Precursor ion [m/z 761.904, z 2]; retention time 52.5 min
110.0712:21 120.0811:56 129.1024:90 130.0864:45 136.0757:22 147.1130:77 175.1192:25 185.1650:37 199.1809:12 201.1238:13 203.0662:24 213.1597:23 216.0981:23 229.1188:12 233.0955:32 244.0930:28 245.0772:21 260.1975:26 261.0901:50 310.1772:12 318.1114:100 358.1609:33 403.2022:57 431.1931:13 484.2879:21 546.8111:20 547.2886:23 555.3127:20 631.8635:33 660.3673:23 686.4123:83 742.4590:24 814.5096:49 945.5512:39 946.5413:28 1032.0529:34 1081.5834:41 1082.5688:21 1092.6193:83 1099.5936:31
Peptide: MEGIFMKPSELLK, probability 99%
Mods: none
Monoisotopic mass: 1521.7935 Da
Share of listed intensity explained: 60%
Cleavages seen: 8 of 12
From protein: Stromal cell-derived factor 2 (SDF2, Q99470)
Organism: Homo sapiens
Neutral mass: 1521.793 Da
Stretches of unproven order: M1-E2, P8-L11
Fragment matches:
147.1130,y1+
260.1975,y2+
686.4123,y6+
814.5096,y7+
945.5512,y8+
1092.6193,y9+
546.8111,y9++
631.8635,y11++
261.0901,b2+
318.1114,b3+
431.1931,b4+
129.1024,y1-H2O+
130.0864,y1-NH3+
233.0955,a2+
403.2022,a4+
120.0811,imm. F

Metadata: Taxon: Homo sapiens. Dissociation method: HCD.